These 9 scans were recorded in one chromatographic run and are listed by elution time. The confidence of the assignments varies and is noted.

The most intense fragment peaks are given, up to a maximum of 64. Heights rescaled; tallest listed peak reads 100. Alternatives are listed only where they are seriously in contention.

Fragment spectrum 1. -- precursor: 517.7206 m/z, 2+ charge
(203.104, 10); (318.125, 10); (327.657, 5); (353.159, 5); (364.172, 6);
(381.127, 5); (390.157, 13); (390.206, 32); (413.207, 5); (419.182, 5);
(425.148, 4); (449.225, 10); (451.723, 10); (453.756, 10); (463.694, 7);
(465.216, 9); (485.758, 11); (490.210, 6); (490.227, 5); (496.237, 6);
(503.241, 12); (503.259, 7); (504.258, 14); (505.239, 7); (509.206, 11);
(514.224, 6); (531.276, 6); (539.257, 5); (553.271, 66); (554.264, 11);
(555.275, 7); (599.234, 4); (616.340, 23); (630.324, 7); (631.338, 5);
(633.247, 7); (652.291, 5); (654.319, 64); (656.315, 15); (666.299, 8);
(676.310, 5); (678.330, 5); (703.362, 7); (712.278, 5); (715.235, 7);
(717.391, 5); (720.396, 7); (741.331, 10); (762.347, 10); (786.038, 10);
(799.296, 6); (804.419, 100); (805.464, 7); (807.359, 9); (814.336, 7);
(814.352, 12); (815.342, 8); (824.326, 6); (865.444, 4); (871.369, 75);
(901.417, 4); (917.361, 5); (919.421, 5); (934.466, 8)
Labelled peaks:
390.21 → y3 +SQR
553.27 → y4 +Y
654.32 → y5 +T
814.35 → y6 +C[Carbamidomethyl]
871.37 → y7 +G
381.13 → b3 +YGC[Carbamidomethyl]
509.21 → prec-NH3++
425.15 → internal-C[Carbamidomethyl]TY
Assignment: YGC[Carbamidomethyl]TYSQR [0.99]
Modified residues: carbamidomethylation on C3 | Theoretical neutral mass: 1033.4287 Da | Precursor mass error: -2.0 ppm | Bonds covered: 5 of 7 | Cleavage: one end was not made by the enzyme | Residues the ladder does not order: S6-R8

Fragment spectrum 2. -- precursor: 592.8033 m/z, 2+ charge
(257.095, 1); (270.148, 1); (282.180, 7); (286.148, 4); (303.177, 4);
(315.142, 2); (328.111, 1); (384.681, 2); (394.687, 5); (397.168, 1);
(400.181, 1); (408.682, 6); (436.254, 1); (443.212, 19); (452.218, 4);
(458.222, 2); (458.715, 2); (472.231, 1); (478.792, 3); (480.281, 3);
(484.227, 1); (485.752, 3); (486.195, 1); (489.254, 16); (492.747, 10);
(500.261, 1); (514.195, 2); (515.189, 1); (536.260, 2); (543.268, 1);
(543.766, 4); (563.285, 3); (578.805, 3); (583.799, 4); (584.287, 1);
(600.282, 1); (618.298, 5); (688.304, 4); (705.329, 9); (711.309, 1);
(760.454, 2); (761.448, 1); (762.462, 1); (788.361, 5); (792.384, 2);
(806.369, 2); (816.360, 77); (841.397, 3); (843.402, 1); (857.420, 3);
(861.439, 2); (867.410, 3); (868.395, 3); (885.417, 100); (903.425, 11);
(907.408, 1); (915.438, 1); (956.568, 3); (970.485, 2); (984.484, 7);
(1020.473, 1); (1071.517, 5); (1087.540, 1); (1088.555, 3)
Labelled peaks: -
Assignment: unassigned

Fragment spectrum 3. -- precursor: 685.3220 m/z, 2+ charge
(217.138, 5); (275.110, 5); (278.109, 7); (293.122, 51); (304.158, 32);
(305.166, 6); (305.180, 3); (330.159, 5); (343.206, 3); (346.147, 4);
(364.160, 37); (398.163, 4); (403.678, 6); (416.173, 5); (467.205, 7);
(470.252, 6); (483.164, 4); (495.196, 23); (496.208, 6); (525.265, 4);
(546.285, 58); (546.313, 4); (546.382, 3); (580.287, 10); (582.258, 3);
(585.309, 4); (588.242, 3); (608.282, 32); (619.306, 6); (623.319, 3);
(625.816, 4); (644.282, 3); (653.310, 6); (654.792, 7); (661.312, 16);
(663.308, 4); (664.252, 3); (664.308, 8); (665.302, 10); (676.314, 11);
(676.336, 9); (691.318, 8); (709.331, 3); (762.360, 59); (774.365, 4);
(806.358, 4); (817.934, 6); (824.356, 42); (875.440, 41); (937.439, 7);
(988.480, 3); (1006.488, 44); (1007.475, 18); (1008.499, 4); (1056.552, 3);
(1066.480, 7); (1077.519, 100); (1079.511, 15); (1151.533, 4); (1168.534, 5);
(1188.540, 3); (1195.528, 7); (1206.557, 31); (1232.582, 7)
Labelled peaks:
304.16 → y2 +ER
546.29 → y4 +LE
661.31 → y5 +D
762.36 → y6 +T
875.44 → y7 +I
1006.49 → y8 +M
1077.52 → y9 +A
1206.56 → y10 +E
293.12 → b2 +[Delta:H(2)C(2)]-HE
364.16 → b3 +A
495.20 → b4 +M
608.28 → b5 +I
709.33 → b6 +T
824.36 → b7 +D
937.44 → b8 +L
1066.48 → b9 +E
1195.53 → b10 +E
416.17 → y3-NH3
644.28 → y5-NH3
988.48 → y8-H2O
1188.54 → y10-H2O
275.11 → b2-H2O
346.15 → b3-H2O
691.32 → b6-H2O
403.68 → b7-H2O++
467.21 → a4
580.29 → a5
676.31 → prec-H2O++
Assignment: [Delta:H(2)C(2)]-HEAMITDLEER [0.85]
Modified residues: an acetaldehyde adduct on the N-terminus | Theoretical neutral mass: 1368.6344 Da | Precursor mass error: -3.6 ppm | Bonds covered: 10 of 10 | Residues the ladder does not order: none

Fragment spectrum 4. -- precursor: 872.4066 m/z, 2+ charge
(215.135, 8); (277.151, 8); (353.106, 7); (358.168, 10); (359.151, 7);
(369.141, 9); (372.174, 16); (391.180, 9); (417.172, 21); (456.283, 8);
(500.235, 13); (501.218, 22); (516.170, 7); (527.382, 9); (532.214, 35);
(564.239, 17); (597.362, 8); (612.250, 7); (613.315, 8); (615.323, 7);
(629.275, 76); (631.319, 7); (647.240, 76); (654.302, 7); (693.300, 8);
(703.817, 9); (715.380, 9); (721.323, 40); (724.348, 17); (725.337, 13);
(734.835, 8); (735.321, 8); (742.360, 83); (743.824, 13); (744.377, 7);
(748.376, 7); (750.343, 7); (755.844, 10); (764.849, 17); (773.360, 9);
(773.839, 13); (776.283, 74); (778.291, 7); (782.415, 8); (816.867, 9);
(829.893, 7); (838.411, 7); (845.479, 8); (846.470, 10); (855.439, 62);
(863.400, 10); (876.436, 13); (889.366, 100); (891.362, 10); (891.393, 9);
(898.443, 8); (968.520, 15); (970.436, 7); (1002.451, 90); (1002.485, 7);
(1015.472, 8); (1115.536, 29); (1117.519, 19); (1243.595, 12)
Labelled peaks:
532.21 → y4
647.24 → y5 +D
776.28 → y6 +E
889.37 → y7 +L
1002.45 → y8 +I
1115.54 → y9 +I
1243.60 → y10 +Q
372.17 → b3 +LEE
501.22 → b4 +E
629.28 → b5 +Q
742.36 → b6 +I
855.44 → b7 +I
968.52 → b8 +L
612.25 → b5-NH3
724.35 → b6-H2O
725.34 → b6-NH3
838.41 → b7-NH3
215.14 → a2
863.40 → prec-H2O++
500.24 → internal-EEQI
Assignment: LEEEQIILEDQN[Ammonia-loss]C[Carbamidomethyl]K [0.50] or LEEEQIILEDQ[Ammonia-loss]NC[Carbamidomethyl]K [0.25]
The fragments leave the site open.

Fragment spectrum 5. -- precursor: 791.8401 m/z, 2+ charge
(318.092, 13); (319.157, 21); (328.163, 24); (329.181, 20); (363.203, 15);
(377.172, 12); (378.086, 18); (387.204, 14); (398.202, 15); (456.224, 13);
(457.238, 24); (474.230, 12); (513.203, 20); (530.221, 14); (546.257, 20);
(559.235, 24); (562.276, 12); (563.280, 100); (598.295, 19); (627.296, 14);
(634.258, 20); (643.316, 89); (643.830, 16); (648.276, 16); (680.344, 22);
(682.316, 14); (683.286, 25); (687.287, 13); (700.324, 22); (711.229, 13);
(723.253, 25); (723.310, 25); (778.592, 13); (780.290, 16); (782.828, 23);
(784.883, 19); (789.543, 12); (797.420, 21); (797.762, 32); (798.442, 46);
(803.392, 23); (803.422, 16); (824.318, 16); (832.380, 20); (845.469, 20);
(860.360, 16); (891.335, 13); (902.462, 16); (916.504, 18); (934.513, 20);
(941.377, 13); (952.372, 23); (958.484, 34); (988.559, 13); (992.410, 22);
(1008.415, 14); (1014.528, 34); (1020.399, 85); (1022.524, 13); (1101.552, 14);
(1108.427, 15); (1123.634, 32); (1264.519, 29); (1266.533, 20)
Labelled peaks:
319.16 → y3 +TQA
563.28 → y5 +PF
723.31 → y6 +C[Carbamidomethyl]
329.18 → b3 +LQS
457.24 → b5 +GA
643.32 → b6 +W
860.36 → b8 +GC[Carbamidomethyl]
1020.40 → b9 +C[Carbamidomethyl]
1264.52 → b11 +PF
546.26 → y5-NH3
1108.43 → y9-H2O
992.41 → a9
782.83 → prec-H2O++
378.09 → internal-GC[Carbamidomethyl]C[Carbamidomethyl]
474.23 → internal-PFTQ
Assignment: LQSGAWGC[Carbamidomethyl]C[Carbamidomethyl]PFTQA [0.80]

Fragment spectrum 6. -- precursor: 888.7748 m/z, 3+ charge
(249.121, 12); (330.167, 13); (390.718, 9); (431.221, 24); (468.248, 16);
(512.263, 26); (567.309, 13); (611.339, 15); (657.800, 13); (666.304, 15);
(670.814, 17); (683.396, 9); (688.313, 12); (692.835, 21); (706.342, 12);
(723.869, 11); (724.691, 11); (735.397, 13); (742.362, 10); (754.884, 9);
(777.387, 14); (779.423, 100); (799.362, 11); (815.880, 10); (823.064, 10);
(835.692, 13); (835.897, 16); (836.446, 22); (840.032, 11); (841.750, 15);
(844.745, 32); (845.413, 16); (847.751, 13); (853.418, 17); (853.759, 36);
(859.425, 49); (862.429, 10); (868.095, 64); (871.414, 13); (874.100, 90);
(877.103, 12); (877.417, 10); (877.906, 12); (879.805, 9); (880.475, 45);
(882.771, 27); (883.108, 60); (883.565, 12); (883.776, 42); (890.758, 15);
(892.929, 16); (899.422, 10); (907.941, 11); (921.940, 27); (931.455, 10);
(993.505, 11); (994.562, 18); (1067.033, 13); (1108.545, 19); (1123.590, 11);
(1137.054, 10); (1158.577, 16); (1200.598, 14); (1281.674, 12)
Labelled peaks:
512.26 → y4
611.34 → y5 +V
779.42 → y7 +PA
880.48 → y8 +T
754.88 → y14++
993.51 → y18++
1108.55 → y20++ +TE
249.12 → b2 +TF
692.84 → b12++
892.93 → b16++
431.22 → b4-H2O
882.77 → prec-H2O+++
883.11 → prec-NH3+++
330.17 → internal-VTE
Assignment: TFTVTEKPEVIDASELTPAVTTYK with an aluminium ion in place of three protons (+23.958 Da) (unlocalised) [0.40]

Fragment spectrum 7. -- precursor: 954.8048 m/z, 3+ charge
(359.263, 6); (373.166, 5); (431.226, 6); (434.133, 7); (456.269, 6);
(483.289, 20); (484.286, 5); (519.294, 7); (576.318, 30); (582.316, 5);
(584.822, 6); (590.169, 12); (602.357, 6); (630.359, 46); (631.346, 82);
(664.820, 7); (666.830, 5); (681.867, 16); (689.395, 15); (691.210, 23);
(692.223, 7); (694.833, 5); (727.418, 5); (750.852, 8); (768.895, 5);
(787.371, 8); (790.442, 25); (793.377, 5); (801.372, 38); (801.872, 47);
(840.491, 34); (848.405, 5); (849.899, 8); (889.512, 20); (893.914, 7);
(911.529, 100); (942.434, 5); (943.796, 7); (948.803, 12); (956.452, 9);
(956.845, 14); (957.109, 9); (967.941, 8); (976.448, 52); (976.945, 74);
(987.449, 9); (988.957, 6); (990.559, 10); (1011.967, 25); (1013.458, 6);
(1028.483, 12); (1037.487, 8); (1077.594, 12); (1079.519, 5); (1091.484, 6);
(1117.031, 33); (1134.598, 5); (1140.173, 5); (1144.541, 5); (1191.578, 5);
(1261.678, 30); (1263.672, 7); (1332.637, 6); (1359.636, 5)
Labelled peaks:
359.26 → y3 +LVK
519.29 → y4 +C[Carbamidomethyl]
576.32 → y5 +G
689.40 → y6 +L
790.44 → y7 +T
889.51 → y8 +V
990.56 → y9 +T
1077.59 → y10 +S
1261.68 → y12 +PS
631.35 → y12++
681.87 → y13++ +T
976.45 → y18++
1011.97 → y19++ +A
1117.03 → y21++ +PL
483.29 → b5
630.36 → b6 +F
727.42 → b7 +P
840.49 → b8 +L
911.53 → b9 +A
456.27 → b9++
664.82 → b12++ +PC[Carbamidomethyl]C[Carbamidomethyl]
750.85 → b14++ +GD
801.37 → b15++ +T
849.90 → b16++ +P
987.45 → b19++ +SST
967.94 → y18-NH3++
1028.48 → b20-NH3++
948.80 → prec-H2O+++
431.23 → internal-PSVF
434.13 → internal-C[Carbamidomethyl]GDT
590.17 → internal-PC[Carbamidomethyl]C[Carbamidomethyl]GD
691.21 → internal-PC[Carbamidomethyl]C[Carbamidomethyl]GDT
801.87 → b15++ isotope
976.95 → y18++ isotope
Assignment: KAPSVFPLAPC[Carbamidomethyl]C[Carbamidomethyl]GDTPSSTVTLGC[Carbamidomethyl]LVK [0.99]
Modified residues: carbamidomethylation on C11, carbamidomethylation on C12 and carbamidomethylation on C24 | Theoretical neutral mass: 2861.4126 Da | Precursor mass error: -7.0 ppm | Bonds covered: 17 of 26 | Cleavage: one end was not made by the enzyme | Residues the ladder does not order: K1-V5, P10-C12, G13-D14, L25-K27

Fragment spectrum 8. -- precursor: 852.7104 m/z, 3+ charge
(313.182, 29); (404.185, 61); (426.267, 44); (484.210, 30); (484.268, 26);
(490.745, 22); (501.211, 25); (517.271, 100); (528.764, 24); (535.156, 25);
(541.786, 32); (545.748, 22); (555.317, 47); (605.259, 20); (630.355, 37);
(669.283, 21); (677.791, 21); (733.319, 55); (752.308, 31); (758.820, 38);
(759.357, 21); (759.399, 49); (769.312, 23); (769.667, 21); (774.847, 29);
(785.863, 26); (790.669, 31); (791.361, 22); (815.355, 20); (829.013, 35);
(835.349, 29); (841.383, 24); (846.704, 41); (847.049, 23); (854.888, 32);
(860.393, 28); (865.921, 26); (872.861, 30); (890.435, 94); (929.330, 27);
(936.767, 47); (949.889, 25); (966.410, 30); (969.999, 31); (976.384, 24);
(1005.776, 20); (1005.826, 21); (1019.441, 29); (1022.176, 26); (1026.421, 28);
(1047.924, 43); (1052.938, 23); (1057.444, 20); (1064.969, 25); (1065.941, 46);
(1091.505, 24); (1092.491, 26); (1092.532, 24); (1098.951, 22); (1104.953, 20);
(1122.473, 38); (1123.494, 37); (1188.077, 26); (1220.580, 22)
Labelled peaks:
404.19 → y3 +NDR
517.27 → y4 +L
630.36 → y5 +L
759.40 → y6 +E
890.44 → y7 +M
1091.51 → y9 +SN
1065.94 → y17++
1122.47 → y18++ +L
313.18 → b3 +IAQ
426.27 → b4 +L
555.32 → b5 +E
1057.44 → y17-NH3++
846.70 → prec-H2O+++
847.05 → prec-NH3+++
Assignment: IAQLEEELEEEQSNMELLNDR + an aluminium ion in place of three protons (+23.958 Da) (site open) [0.40]

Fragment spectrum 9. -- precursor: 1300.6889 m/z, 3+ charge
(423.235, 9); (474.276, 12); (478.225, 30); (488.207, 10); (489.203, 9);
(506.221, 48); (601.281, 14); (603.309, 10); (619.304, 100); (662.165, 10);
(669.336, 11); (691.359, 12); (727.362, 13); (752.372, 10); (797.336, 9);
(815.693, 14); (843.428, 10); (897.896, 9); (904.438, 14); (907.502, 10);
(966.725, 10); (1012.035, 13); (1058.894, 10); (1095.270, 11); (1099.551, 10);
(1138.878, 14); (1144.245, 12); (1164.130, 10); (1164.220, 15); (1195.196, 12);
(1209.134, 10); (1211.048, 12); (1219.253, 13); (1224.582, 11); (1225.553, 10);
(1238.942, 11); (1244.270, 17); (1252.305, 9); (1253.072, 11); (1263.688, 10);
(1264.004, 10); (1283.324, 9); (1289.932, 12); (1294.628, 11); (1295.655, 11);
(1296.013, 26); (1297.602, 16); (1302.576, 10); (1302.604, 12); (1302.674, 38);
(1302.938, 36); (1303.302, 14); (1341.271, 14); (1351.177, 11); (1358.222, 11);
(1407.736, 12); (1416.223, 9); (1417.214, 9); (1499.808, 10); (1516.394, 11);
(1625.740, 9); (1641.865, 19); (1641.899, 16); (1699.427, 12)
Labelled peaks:
474.28 → y4
1012.04 → y19++
1358.22 → y25++
506.22 → b5
619.30 → b6 +I
904.44 → b9 +PST
1209.13 → b23++
1416.22 → b27++
488.21 → b5-H2O
489.20 → b5-NH3
1351.18 → b26-NH3++
1407.74 → b27-NH3++
478.23 → a5
423.24 → internal-AIHT
Assignment: N[Deamidated]SFGVIPSTPLAIHTPLMPNQSIDVSLPLNTLGPVMK [0.55]

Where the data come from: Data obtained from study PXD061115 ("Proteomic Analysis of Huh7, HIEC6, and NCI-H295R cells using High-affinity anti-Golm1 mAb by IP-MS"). The sample originates from Homo sapiens. Conditions of this sample: strain: NCI-H295R; treatment: control IgG pull-down; extract: immunoprecipitation. The protein sample was treated with trypsin for digestion. MS used: Bruker Daltonics timsTOF series.